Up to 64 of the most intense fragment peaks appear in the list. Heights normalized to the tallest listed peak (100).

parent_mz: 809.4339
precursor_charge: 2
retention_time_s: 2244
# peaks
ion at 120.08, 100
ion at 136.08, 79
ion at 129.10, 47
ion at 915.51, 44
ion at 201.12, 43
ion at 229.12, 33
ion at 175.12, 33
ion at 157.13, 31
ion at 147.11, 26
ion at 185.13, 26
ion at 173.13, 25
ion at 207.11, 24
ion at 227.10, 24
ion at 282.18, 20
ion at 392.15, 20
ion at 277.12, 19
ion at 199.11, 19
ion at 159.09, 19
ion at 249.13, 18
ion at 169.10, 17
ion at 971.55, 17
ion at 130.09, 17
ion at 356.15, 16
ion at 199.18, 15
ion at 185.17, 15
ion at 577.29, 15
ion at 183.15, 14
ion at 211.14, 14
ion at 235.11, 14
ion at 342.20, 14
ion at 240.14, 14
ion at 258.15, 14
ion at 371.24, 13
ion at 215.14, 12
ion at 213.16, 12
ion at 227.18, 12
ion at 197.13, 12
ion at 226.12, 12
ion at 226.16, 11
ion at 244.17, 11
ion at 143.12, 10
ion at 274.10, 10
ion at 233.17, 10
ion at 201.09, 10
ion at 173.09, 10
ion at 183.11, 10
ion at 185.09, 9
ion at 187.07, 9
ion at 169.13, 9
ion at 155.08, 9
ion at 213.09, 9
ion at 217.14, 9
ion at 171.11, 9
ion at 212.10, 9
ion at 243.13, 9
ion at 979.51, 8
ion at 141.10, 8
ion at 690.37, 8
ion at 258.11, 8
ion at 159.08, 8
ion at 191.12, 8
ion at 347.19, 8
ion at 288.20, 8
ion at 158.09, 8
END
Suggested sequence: ALFEDAPALLTEAEK (prob. 90%)
Calculated mass: 1616.8298 Da | Matched intensity: 31% | From protein: Bifunctional purine biosynthesis protein ATIC (ATIC, H0VM96) | Taxon: Cavia porcellus | Order not shown by the fragments: A1-L2, F3-A6, P7-L9, T11-E12, A13-E14
Explained peaks:
imm F 120.08
y1-H2O 129.10
y1-NH3 130.09
y1 147.11
a2 157.13
b2 185.13
int APA 240.14
y2-H2O 258.15
int PAL 282.18
y3 347.19
int FED 392.15
y5 577.29
y6 690.37
y9 971.55

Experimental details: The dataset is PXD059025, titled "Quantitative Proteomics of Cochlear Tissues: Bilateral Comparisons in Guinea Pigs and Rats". The study covers Rattus norvegicus and Cavia porcellus. Experimental condition: run type: fraction series; material: cochlea (whole tissue); health: healthy; extract: SDS-PAGE in-gel trypsin digest; fraction: gel slice 4. The protease used was trypsin. Mass spectrometer Q Exactive, fragmentation HCD.